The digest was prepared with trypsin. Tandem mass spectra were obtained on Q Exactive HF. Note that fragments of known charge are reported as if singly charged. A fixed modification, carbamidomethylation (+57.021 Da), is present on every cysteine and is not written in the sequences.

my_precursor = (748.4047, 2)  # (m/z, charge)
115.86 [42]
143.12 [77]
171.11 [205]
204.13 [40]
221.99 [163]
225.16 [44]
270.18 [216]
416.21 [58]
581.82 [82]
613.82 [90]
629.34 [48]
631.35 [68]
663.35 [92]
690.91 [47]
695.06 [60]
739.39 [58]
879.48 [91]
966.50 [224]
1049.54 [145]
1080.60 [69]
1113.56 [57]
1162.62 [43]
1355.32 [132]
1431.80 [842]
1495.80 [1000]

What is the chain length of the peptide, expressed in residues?
Peptide length = 14 residues.

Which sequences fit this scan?
1. AVVLM(ox)SHLGRPDGK, probability 99%

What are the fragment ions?
143.12 → a2
171.11 → b2
204.13 → y2
270.18 → b3
416.21 → y4
581.82 → y11-CH4SO^2+
613.82 → y11^2+
629.34 → y6
631.35 → y12-CH4SO^2+
663.35 → y12^2+
739.39 → precursor-H2O^2+
879.48 → y8
966.50 → y9
1049.54 → y10-CH4SO
1080.60 → b10
1113.56 → y10
1495.80 → precursor

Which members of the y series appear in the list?
y2, y4, y6, y8, y9, y10, y11 and y12.